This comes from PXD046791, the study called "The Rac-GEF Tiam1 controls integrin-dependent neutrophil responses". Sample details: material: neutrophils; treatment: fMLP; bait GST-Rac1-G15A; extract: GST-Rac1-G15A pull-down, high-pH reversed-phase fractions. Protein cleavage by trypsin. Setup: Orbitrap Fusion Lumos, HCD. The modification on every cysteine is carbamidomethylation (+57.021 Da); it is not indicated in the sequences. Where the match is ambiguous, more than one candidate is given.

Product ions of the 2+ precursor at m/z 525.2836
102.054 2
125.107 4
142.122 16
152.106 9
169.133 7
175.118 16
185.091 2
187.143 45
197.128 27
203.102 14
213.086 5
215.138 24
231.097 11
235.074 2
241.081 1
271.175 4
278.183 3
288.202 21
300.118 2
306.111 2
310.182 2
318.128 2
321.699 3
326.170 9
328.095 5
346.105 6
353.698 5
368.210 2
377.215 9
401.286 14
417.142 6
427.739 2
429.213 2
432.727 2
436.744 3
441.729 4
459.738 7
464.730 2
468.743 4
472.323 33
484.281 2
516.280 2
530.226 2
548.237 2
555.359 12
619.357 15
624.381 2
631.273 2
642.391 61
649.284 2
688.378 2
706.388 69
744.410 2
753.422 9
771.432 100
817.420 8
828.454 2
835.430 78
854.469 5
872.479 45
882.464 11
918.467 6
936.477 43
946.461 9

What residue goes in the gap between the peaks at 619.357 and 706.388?
The spacing comes out at 87.031. That corresponds to serine (S), residue mass 87.032.

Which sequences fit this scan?
  LTQ[Deamidated]SM[Oxidation]AIIR, 99%

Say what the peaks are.
y1	175.118
a2	187.143
b2-H2O	197.128
int(TQ[Deamidated]-CO)	203.102
int(TQ[Deamidated]-H2O)	213.086
b2	215.138
int(TQ[Deamidated])	231.097
int(SM[Oxidation])	235.074
y2-NH3	271.175
y5-CH4SO 2+	278.183
y2	288.202
int(TQ[Deamidated]S-H2O)	300.118
int(SM[Oxidation]A)	306.111
y5 2+	310.182
int(TQ[Deamidated]S)	318.128
y6-CH4SO 2+	321.699
b3-H2O	326.170
y6 2+	353.698
y3	401.286
y8-CH4SO 2+	436.744
y8-H2O 2+	459.738
y8 2+	468.743
y4	472.323
precursor-H2O 2+	516.280
y5-CH4SO	555.359
y5	619.357
b6-H2O	631.273
y6-CH4SO	642.391
b6	649.284
y6-H2O	688.378
y6	706.388
y7-CH4SO	771.432
y7-H2O	817.420
y7	835.430
y8-CH4SO	872.479
y8-H2O	918.467
y8	936.477

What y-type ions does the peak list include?
y1, y2, y3, y4, y5, y6, y7 and y8.